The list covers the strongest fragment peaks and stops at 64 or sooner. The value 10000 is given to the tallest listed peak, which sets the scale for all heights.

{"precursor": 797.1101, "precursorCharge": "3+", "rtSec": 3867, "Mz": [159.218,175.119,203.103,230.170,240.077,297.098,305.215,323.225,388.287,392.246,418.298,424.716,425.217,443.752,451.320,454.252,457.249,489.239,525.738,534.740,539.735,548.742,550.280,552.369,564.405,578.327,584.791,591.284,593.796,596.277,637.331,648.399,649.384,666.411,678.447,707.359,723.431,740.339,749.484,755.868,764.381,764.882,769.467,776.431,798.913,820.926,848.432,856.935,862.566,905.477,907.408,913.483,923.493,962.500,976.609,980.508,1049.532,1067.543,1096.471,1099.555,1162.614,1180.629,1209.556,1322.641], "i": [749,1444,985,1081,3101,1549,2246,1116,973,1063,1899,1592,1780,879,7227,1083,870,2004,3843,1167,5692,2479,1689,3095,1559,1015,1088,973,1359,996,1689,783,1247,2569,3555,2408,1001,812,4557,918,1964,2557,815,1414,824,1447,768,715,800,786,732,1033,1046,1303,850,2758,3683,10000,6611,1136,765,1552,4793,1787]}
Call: (+304.21)-LC(+57.02)PTHADSLNNLANIK(+304.21)
Probability: 99%
Modifications: a TMTpro tag on the N-terminus, carbamidomethylation on C2 and a TMTpro tag on K16
Molecular formula: C91[13C]14H175N25[15N]4O31S
Calculated monoisotopic mass: 2388.3081 Da
Precursor error: +0.2 ppm
Matched intensity: 33%
Cleavages seen: 12 of 15
Taxon: Mus musculus
Neutral mass: 2388.308 Da
Order not shown by the fragments: P3-T4, A6-D7, L9-N10
Assignments:
tag ion: 305.215
b1: 418.298
y1: 451.320
b5++: 457.249
b7++: 550.280
y2: 564.405
b2: 578.327
b8-H2O++: 584.791
b8++: 593.796
y3: 678.447
b10++: 707.359
y4: 749.484
b11-NH3++: 755.868
b11++: 764.381
b11++ iso1: 764.882
b4: 776.431
b12++: 820.926
y5: 862.566
b5: 913.483
y6: 976.609
b7: 1099.555

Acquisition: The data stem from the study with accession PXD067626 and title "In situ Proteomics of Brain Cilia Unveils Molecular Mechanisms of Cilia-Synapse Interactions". Sampled organism(s): Mus musculus. Protease: trypsin. MS/MS fragmentation: HCD.